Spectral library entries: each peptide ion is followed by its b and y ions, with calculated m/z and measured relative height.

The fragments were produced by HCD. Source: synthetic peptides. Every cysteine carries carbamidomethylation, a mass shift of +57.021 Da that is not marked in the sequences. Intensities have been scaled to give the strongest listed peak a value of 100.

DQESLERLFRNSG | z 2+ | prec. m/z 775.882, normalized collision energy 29
m/z: 244.09; int: 6; ion: b2
m/z: 425.24; int: 6; ion: y7++
m/z: 589.82; int: 19; ion: y10++
m/z: 637.83; int: 6; ion: b10++
m/z: 718.37; int: 100; ion: y12++

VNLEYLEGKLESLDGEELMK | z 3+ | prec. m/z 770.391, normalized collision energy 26
m/z: 147.11; int: 14; ion: y1
m/z: 214.12; int: 86; ion: b2
m/z: 278.15; int: 3; ion: y2
m/z: 327.20; int: 28; ion: b3
m/z: 456.25; int: 19; ion: b4
m/z: 511.25; int: 3; ion: y9++
m/z: 619.31; int: 11; ion: b5
m/z: 649.32; int: 3; ion: y5
m/z: 696.36; int: 11; ion: y12++
m/z: 706.34; int: 31; ion: y6
m/z: 724.87; int: 36; ion: y13++
m/z: 732.39; int: 17; ion: b6
m/z: 789.39; int: 31; ion: y14++
m/z: 821.37; int: 36; ion: y7
m/z: 845.93; int: 47; ion: y15++
m/z: 861.44; int: 6; ion: b7
m/z: 927.46; int: 100; ion: y16++
m/z: 934.46; int: 14; ion: y8
m/z: 991.98; int: 78; ion: y17++
m/z: 1021.49; int: 28; ion: y9
m/z: 1046.55; int: 6; ion: b9
m/z: 1048.53; int: 89; ion: y18++
m/z: 1105.55; int: 25; ion: y19++
m/z: 1150.53; int: 11; ion: y10
m/z: 1263.61; int: 11; ion: y11

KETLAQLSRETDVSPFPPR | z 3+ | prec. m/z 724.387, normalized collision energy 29
m/z: 175.12; int: 27; ion: y1
m/z: 258.14; int: 13; ion: b2
m/z: 369.22; int: 7; ion: y3
m/z: 613.35; int: 27; ion: y5
m/z: 686.86; int: 27; ion: b12++
m/z: 694.35; int: 13; ion: y12++
m/z: 700.38; int: 20; ion: y6
m/z: 736.39; int: 7; ion: b13++
m/z: 750.89; int: 20; ion: y13++
m/z: 779.91; int: 13; ion: b14++
m/z: 799.45; int: 27; ion: y7
m/z: 814.92; int: 27; ion: y14++
m/z: 850.44; int: 47; ion: y15++
m/z: 906.98; int: 20; ion: y16++
m/z: 957.51; int: 100; ion: y17++
m/z: 1022.03; int: 87; ion: y18++

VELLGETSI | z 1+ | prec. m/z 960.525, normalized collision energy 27
m/z: 132.10; int: 1; ion: y1
m/z: 219.13; int: 7; ion: y2
m/z: 229.12; int: 44; ion: b2
m/z: 320.18; int: 14; ion: y3
m/z: 342.20; int: 100; ion: b3
m/z: 449.22; int: 3; ion: y4
m/z: 455.29; int: 19; ion: b4
m/z: 506.25; int: 13; ion: y5
m/z: 512.31; int: 13; ion: b5
m/z: 619.33; int: 24; ion: y6
m/z: 641.35; int: 36; ion: b6
m/z: 732.41; int: 19; ion: y7
m/z: 742.40; int: 20; ion: b7
m/z: 829.43; int: 9; ion: b8

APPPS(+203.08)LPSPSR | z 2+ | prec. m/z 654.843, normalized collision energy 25
m/z: 169.10; int: 48; ion: b2
m/z: 266.15; int: 10; ion: b3
m/z: 363.20; int: 1; ion: b4
m/z: 522.27; int: 1; ion: y8++
m/z: 543.29; int: 6; ion: y5
m/z: 570.80; int: 100; ion: y9++
m/z: 619.32; int: 38; ion: y10++
m/z: 946.48; int: 2; ion: y7
m/z: 1043.54; int: 14; ion: y8
m/z: 1140.59; int: 93; ion: y9

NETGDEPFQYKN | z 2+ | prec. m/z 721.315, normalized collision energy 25
m/z: 133.06; int: 6; ion: y1
m/z: 244.09; int: 75; ion: b2
m/z: 261.16; int: 36; ion: y2
m/z: 345.14; int: 20; ion: b3
m/z: 398.70; int: 2; ion: y6++
m/z: 402.16; int: 2; ion: b4
m/z: 424.22; int: 41; ion: y3
m/z: 517.19; int: 9; ion: b5
m/z: 552.28; int: 15; ion: y4
m/z: 599.77; int: 21; ion: y10++
m/z: 646.23; int: 18; ion: b6
m/z: 655.29; int: 3; ion: b11++
m/z: 699.35; int: 5; ion: y5
m/z: 743.28; int: 2; ion: b7
m/z: 796.40; int: 77; ion: y6
m/z: 890.35; int: 5; ion: b8
m/z: 925.44; int: 20; ion: y7
m/z: 1018.41; int: 14; ion: b9
m/z: 1040.47; int: 13; ion: y8
m/z: 1097.49; int: 65; ion: y9
m/z: 1181.47; int: 19; ion: b10
m/z: 1198.54; int: 100; ion: y10
m/z: 1309.57; int: 2; ion: b11

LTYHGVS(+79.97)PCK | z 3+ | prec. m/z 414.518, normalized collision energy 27
m/z: 147.11; int: 55; ion: y1
m/z: 215.14; int: 40; ion: b2
m/z: 307.14; int: 15; ion: y2
m/z: 404.20; int: 82; ion: y3
m/z: 432.68; int: 100; ion: y7++
m/z: 514.21; int: 39; ion: y8++
m/z: 564.73; int: 81; ion: y9++
m/z: 571.19; int: 6; ion: y4
m/z: 572.28; int: 10; ion: b5
m/z: 727.28; int: 59; ion: y6
m/z: 864.34; int: 29; ion: y7

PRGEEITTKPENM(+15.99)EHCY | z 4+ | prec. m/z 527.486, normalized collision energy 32
m/z: 182.08; int: 9; ion: y1
m/z: 220.62; int: 6; ion: b4++
m/z: 254.16; int: 4; ion: b2
m/z: 285.14; int: 27; ion: b5++
m/z: 311.18; int: 2; ion: b3
m/z: 341.68; int: 4; ion: b6++
m/z: 342.11; int: 13; ion: y2
m/z: 392.20; int: 4; ion: b7++
m/z: 440.23; int: 14; ion: b4
m/z: 475.86; int: 1; ion: y11+++
m/z: 479.17; int: 5; ion: y3
m/z: 548.20; int: 9; ion: y8++
m/z: 569.27; int: 100; ion: b5
m/z: 608.21; int: 3; ion: y4
m/z: 612.24; int: 11; ion: y9++
m/z: 619.82; int: 1; ion: b11++
m/z: 662.77; int: 10; ion: y10++
m/z: 676.84; int: 1; ion: b12++
m/z: 682.35; int: 12; ion: b6
m/z: 713.29; int: 34; ion: y11++
m/z: 755.25; int: 2; ion: y5
m/z: 769.83; int: 3; ion: y12++
m/z: 869.29; int: 2; ion: y6
m/z: 1095.39; int: 18; ion: y8

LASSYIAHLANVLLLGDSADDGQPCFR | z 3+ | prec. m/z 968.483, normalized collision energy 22
m/z: 175.12; int: 4; ion: y1
m/z: 322.19; int: 3; ion: y2
m/z: 482.22; int: 2; ion: y3
m/z: 571.30; int: 2; ion: b11++
m/z: 579.27; int: 100; ion: y4
m/z: 620.84; int: 16; ion: b12++
m/z: 662.76; int: 4; ion: y12++
m/z: 677.38; int: 26; ion: b13++
m/z: 707.33; int: 3; ion: y5
m/z: 719.31; int: 6; ion: y13++
m/z: 733.92; int: 31; ion: b14++
m/z: 764.35; int: 10; ion: y6
m/z: 775.85; int: 4; ion: y14++
m/z: 790.46; int: 14; ion: b15++
m/z: 818.97; int: 5; ion: b16++
m/z: 832.39; int: 2; ion: y15++
m/z: 843.44; int: 2; ion: b8
m/z: 876.49; int: 5; ion: b17++
m/z: 879.38; int: 6; ion: y7
m/z: 920.00; int: 8; ion: b18++
m/z: 956.52; int: 3; ion: b9
m/z: 994.40; int: 17; ion: y8
m/z: 1013.04; int: 2; ion: b20++
m/z: 1027.56; int: 4; ion: b10
m/z: 1065.44; int: 10; ion: y9
m/z: 1070.55; int: 3; ion: b21++
m/z: 1099.06; int: 4; ion: b22++
m/z: 1099.54; int: 3; ion: y20++
m/z: 1141.60; int: 2; ion: b11
m/z: 1152.47; int: 8; ion: y10
m/z: 1163.09; int: 36; ion: b23++
m/z: 1240.67; int: 11; ion: b12
m/z: 1267.50; int: 9; ion: y11
m/z: 1324.52; int: 25; ion: y12
m/z: 1353.75; int: 9; ion: b13
m/z: 1437.61; int: 6; ion: y13
m/z: 1466.84; int: 11; ion: b14
m/z: 1550.69; int: 2; ion: y14
m/z: 1579.92; int: 9; ion: b15
m/z: 1636.94; int: 1; ion: b16
m/z: 1751.97; int: 1; ion: b17